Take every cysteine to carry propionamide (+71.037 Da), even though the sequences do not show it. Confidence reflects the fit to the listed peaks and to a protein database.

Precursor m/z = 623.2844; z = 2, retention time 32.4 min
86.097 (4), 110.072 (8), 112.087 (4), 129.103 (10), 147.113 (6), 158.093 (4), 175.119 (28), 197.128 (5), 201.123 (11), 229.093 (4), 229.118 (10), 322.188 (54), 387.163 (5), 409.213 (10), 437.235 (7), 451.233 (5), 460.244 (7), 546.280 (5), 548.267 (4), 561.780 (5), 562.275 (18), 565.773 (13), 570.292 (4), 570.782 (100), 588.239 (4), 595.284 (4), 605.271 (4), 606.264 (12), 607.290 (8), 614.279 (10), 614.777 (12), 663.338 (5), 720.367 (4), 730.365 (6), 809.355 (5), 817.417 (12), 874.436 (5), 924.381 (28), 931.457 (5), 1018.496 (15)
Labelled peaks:
y1: 175.119
y2: 322.188
y9(2+): 565.773
b3: 387.163
b7: 809.355
b8: 924.381
y1-NH3: 158.093
precursor-H2O(2+): 614.279
precursor-NH3(2+): 614.777
Imm-H: 110.072
Imm-R-NH3: 112.087
Proposed peptides:
- DRDTPHSDFR, probability 99%
PTMs: none
Molecular formula: C51H76N18O19
Backbone bonds with an ion: 5 of 9
Observed mass: 1244.554 Da

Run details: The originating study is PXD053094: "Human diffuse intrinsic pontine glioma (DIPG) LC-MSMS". The sample analysed here came from Homo sapiens. Recorded for this sample: material: anti-Flag immunoprecipitate from whole-cell lysate; extract: Flag affinity pull-down, SDS-PAGE gel bands. Digested with trypsin. Acquired on Q Exactive HF with HCD.